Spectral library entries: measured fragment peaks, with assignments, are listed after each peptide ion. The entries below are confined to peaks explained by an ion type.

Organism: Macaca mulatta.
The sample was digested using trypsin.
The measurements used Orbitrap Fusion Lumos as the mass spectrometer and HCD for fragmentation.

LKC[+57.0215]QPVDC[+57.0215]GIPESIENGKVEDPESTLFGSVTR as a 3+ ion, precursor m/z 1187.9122
242.187:9 b2,
289.097:10 internal-C[+57.0215]Q,
312.155:4 internal-PVD,
314.134:4 internal-PES,
333.088:3 internal-DC[+57.0215]G,
402.219:11 b3,
513.249:6 b4-NH3,
519.289:8 y5,
530.274:13 b4,
642.293:13 internal-PVDC[+57.0215]GI,
666.359:9 y6,
726.398:4 b6,
841.421:12 b7,
861.434:4 y16²⁺,
967.521:10 y9,
1001.465:5 b8,
1039.528:4 y19²⁺,
1058.477:5 b9,
1063.026:5 b19²⁺,
1143.567:4 a10,
1171.560:30 b10,
1185.060:8 b21²⁺,
1185.560:13 b21²⁺ 13C,
1193.617:100 y11,
1196.087:30 y22²⁺,
1308.646:15 y12,
1361.156:8 y25²⁺,
1437.687:25 y13,
1516.733:15 y28²⁺,
1536.750:24 y14,
1721.870:5 y16,
1726.815:5 b15,
1840.848:5 b16,
1964.947:4 y18
ID confidence: very strong

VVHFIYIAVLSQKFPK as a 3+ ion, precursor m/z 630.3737
171.112:10 internal-AV,
171.151:18 a2,
199.146:9 b2,
244.166:61 y2,
257.139:9 internal-HF-CO,
285.137:18 internal-HF,
336.204:46 b3,
391.234:21 y3,
424.256:12 y7²⁺,
483.276:21 b4,
491.263:21 internal-SQKF,
509.312:19 y9²⁺,
564.331:42 y14³⁺,
596.356:34 b5,
647.380:19 y5,
734.422:100 y6,
759.418:65 b6,
777.461:29 y13²⁺,
845.983:19 y14²⁺,
846.490:26 y14²⁺ 13C,
847.504:92 y7,
872.501:45 b7,
943.542:66 b8,
946.580:47 y8,
1017.610:44 y9,
1042.604:25 b9
ID confidence: very strong

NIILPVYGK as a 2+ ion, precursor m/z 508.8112
129.102:7 y1-H2O,
130.087:4 y1-NH3,
136.076:6 imm(Y),
147.113:7 y1,
169.134:3 internal-PV-CO,
197.129:5 internal-PV,
199.181:4 internal-II-CO,
200.140:100 a2,
204.135:5 y2,
227.176:4 internal-II,
228.135:29 b2,
310.212:1 internal-LPV,
324.229:3 internal-ILP,
341.219:10 b3,
360.193:6 internal-PVY,
367.199:20 y3,
417.216:2 internal-PVYG,
423.300:3 internal-ILPV,
473.276:4 internal-LPVY,
563.320:59 y5,
676.404:31 y6,
789.488:57 y7
ID confidence: very strong

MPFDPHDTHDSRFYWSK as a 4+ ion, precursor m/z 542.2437
159.092:6 imm(W),
201.106:10 a2,
207.124:6 internal-PH-CO,
216.134:6 y2-H2O,
217.134:34 internal-PF-CO,
229.101:6 b2,
234.145:17 y2,
235.119:22 internal-PH,
245.129:14 internal-PF,
253.094:6 internal-HD,
350.147:10 internal-DPH,
360.156:99 b9³⁺,
376.171:7 b3,
420.226:6 y3,
487.250:97 y7²⁺,
491.198:51 b4,
509.484:11 y16⁴⁺,
509.735:6 y16⁴⁺ 13C,
526.909:30 y12³⁺,
559.260:100 y13³⁺,
597.603:5 y14³⁺,
613.291:7 y9²⁺,
646.624:11 y15³⁺,
663.817:22 y10²⁺,
678.977:43 y16³⁺,
703.283:29 internal-PHDTHD,
709.297:5 internal-PFDPHD,
721.331:43 y11²⁺,
721.829:45 y11²⁺ 13C,
780.851:5 y12-H2O²⁺,
789.860:31 y12²⁺,
829.382:11 y13-H2O²⁺,
838.386:82 y13²⁺,
887.394:5 y14-NH3²⁺,
895.900:17 y14²⁺,
969.433:15 y15²⁺,
973.488:9 y7,
1088.518:7 y8,
1326.622:5 y10,
1441.656:5 y11
ID confidence: very strong

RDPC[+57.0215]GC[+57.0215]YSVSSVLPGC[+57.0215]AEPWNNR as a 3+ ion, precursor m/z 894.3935
159.112:2 internal-SV-CO,
175.118:3 y1,
187.107:2 internal-SV,
272.135:4 b2,
315.112:5 internal-PC[+57.0215]G,
386.149:3 internal-PGC[+57.0215]A,
403.205:3 y3,
489.681:8 b8-H2O²⁺,
498.687:6 b8²⁺,
515.192:8 internal-PGC[+57.0215]AE,
539.216:11 b9-H2O²⁺,
548.223:4 b9²⁺,
582.733:3 b10-H2O²⁺,
586.246:2 b5,
589.287:2 y4,
591.738:3 b10²⁺,
600.765:20 y10²⁺,
626.251:4 b11-H2O²⁺,
657.306:5 y11²⁺,
669.312:3 y5-NH3,
675.783:2 b12-H2O²⁺,
676.281:2 b12-NH3²⁺,
686.338:35 y5,
746.275:4 b6,
815.380:7 y6,
886.418:8 y7,
909.334:6 b7,
978.358:8 b8-H2O,
996.367:7 b8,
1046.449:5 y8,
1095.439:6 b9,
1103.464:12 y9,
1183.489:7 y10-NH3,
1200.522:100 y10,
1251.490:14 b11-H2O,
1269.497:7 b11,
1313.608:13 y11,
1340.578:9 a12,
1368.571:13 b12,
1453.661:13 a13,
1481.653:20 b13
ID confidence: very strong